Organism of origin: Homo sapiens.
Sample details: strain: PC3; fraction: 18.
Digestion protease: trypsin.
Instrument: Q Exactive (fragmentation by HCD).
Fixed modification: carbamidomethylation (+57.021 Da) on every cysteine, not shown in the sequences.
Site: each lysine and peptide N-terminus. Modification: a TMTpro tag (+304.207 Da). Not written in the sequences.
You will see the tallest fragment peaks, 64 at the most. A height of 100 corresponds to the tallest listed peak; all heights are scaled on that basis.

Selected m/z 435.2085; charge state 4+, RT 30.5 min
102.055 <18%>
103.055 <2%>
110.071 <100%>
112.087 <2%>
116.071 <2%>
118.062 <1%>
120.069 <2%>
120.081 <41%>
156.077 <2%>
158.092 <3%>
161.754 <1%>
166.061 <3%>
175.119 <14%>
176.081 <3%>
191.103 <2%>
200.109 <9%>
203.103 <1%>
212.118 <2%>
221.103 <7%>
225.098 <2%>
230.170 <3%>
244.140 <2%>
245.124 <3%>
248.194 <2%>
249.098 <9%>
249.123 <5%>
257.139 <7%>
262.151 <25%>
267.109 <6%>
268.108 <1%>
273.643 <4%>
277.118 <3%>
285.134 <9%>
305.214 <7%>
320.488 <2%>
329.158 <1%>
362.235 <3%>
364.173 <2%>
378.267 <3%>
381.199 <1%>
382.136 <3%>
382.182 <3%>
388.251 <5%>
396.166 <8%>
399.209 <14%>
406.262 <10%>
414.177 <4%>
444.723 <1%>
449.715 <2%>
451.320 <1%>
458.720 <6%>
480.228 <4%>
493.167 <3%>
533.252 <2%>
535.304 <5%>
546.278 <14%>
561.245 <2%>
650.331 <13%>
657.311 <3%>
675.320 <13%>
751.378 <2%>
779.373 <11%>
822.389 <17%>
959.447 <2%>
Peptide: TEDEHFEFHSR, 99%
PTMs: only the fixed ones
Molecular formula: C70[13C]7H109N19[15N]2O25
Backbone bonds with an ion: 10 of 10
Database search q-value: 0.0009
Source protein: Targeting protein for Xklp2 (TPX2, Q9ULW0)
Location: 450-460
Precursor neutral mass: 1736.805 Da
Residues whose order the peaks leave open: none
Peak assignments:
- 110.071: immonium H
- 120.081: immonium F
- 262.151: y2
- 102.055: immonium E
- 822.389: y6
- 546.278: y4
- 399.209: y3
- 175.119: y1
- 675.320: y5
- 650.331: b3
- 779.373: b4
- 406.262: b1
- 285.134: internal HF
- 200.109: y3²⁺
- 249.098: internal EH-H2O
- 396.166: internal EHF-H2O
- 305.214: cleaved tag
- 257.139: internal HF-CO
- 267.109: internal EH
- 458.720: b5²⁺
- 249.123: internal FE-CO
- 535.304: b2
- 414.177: internal EHF
- 480.228: y7²⁺
- 273.643: y4²⁺
- 245.124: y2-NH3
- 382.182: y3-NH3
- 378.267: a1
- 158.092: y1-NH3
- 382.136: internal DEH
- 657.311: y5-H2O
- 277.118: internal FE
- 225.098: internal HS
- 112.087: immonium R-NH3
- 320.488: y7³⁺
- 191.103: y3-H2O²⁺
- 751.378: a4
- 561.245: internal HFEF
- 449.715: b5-H2O²⁺
- 244.140: y2-H2O
- 959.447: y7
- 329.158: y5-H2O²⁺
- 381.199: y3-H2O